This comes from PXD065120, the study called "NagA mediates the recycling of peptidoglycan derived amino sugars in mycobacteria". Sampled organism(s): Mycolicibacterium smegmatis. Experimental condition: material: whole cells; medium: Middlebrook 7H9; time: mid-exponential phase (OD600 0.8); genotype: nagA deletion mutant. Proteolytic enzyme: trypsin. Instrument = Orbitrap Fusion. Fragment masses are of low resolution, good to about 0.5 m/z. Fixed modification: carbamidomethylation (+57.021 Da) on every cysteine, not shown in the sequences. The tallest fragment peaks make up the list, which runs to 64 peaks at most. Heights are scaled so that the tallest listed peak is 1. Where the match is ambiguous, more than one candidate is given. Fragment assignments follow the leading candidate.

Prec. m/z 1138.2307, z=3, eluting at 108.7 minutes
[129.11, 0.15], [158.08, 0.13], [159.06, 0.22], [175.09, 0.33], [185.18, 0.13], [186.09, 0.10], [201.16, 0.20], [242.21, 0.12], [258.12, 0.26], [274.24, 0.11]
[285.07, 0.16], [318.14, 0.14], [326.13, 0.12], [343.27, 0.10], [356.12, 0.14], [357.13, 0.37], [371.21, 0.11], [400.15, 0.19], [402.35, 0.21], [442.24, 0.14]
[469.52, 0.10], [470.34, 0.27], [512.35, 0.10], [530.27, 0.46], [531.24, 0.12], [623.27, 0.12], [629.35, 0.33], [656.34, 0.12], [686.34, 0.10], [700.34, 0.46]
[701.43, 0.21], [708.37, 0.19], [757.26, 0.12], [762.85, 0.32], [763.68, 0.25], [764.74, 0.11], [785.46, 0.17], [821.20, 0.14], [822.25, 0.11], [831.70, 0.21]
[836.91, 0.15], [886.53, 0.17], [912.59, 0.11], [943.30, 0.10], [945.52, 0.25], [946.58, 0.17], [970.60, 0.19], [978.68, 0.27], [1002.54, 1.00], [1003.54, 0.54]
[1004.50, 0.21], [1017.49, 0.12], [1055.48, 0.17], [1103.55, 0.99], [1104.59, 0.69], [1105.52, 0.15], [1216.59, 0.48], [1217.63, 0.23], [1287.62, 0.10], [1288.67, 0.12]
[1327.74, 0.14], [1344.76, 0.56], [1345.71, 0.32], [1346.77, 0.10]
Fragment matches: [(175.09, "y1"), (274.24, "y2"), (402.35, "y3"), (530.27, "y4"), (629.35, "y5"), (700.34, "y6"), (945.52, "y8"), (1002.54, "y9"), (1103.55, "y10"), (1216.59, "y11"), (1287.62, "y12"), (1344.76, "y13"), (129.11, "b2"), (258.12, "b3"), (357.13, "b4"), (470.34, "b5"), (656.34, "b6"), (785.46, "b7"), (762.85, "b13 2+"), (978.68, "b17 2+"), (158.08, "y1-NH3"), (512.35, "y4-H2O"), (442.24, "a5"), (159.06, "imm W"), (531.24, "y4 M+1"), (701.43, "y6 M+1"), (946.58, "y8 M+1"), (1003.54, "y9 M+1"), (1104.59, "y10 M+1"), (1217.63, "y11 M+1"), (1345.71, "y13 M+1")]
Best candidate: GAEVLWEQLHDMDFVNALGALTGNMAVQQVR (0.99)
PTMs: none
Formula: C149H234N42O46S2
Theoretical neutral mass: 3411.6704 Da
Precursor error: -0.0 ppm
From protein: Isocitrate lyase (icl, I7G4E1)
Residues: 52-82
Stretches of unproven order: G1-A2, Q8-D13, F14-A17, N24-M25